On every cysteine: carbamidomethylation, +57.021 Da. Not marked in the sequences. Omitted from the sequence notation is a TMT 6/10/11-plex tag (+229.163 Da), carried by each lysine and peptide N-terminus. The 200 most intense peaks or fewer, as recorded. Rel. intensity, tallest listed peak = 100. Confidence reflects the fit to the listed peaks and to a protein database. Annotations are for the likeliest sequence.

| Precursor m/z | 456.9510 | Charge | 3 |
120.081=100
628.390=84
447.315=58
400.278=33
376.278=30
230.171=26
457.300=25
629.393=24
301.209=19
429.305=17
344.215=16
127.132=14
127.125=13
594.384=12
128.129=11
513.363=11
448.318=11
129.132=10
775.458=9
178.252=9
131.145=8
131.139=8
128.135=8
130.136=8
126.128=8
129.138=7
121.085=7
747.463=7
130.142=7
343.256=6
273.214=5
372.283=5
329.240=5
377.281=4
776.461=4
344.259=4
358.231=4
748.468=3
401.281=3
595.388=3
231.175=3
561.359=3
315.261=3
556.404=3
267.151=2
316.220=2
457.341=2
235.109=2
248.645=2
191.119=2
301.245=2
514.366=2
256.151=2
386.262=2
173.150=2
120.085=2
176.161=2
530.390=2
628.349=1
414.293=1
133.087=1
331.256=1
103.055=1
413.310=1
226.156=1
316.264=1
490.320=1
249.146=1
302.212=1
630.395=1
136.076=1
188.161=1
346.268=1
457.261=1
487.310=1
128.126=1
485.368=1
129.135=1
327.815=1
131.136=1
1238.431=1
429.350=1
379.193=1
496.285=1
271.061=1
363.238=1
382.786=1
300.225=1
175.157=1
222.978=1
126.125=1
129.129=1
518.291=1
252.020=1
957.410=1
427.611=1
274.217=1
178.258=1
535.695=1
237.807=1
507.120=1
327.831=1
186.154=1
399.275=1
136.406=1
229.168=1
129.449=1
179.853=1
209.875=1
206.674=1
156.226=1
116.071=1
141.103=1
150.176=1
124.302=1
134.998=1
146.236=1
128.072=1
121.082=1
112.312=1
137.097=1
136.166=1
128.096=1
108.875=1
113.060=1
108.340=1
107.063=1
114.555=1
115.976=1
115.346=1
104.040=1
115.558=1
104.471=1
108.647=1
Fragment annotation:
y1: 376.28
y2: 447.32
y3: 594.38
b1: 301.21
b2: 400.28
b3: 513.36
b4: 628.39
b5: 775.46
y2-H2O: 429.31
a1: 273.21
a2: 372.28
a3: 485.37
a5: 747.46
F immonium: 120.08
cleaved tag: 230.17
tag reporter: 126.13
tag reporter: 126.13
tag reporter: 127.13
tag reporter: 127.13
tag reporter: 128.13
tag reporter: 128.13
tag reporter: 128.14
tag reporter: 129.13
tag reporter: 129.13
tag reporter: 129.14
tag reporter: 129.14
tag reporter: 130.14
tag reporter: 130.14
tag reporter: 131.14
tag reporter: 131.14
tag reporter: 131.15
F immonium isotope: 121.09
cleaved tag isotope: 231.18
a1 isotope: 274.22
b1 isotope: 302.21
y1 isotope: 377.28
b2 isotope: 401.28
y2 isotope: 448.32
b3 isotope: 514.37
y3 isotope: 595.39
b4 isotope: 629.39
b4 2nd isotope: 630.40
a5 isotope: 748.47
b5 isotope: 776.46
Rank 1: AVLDFFAK
Estimated probability: 0.99
Modified residues: only the fixed ones
Matched intensity: 80%
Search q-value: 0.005
Protein: MarR family transcriptional regulator (Dhaf_2006, B8FRC8)
Species: Desulfitobacterium hafniense
Order not fixed by the main ion series: none

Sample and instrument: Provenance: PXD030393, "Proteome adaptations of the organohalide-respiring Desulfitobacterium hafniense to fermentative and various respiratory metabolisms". Sampled organism(s): Desulfitobacterium hafniense DCB-2. Sample conditions: strain: DCB-2; material: cells; extract: OFF-Gel peptide fraction; fraction: 07. Digestion enzyme: trypsin. Instrument and fragmentation method: Orbitrap Fusion Lumos, HCD.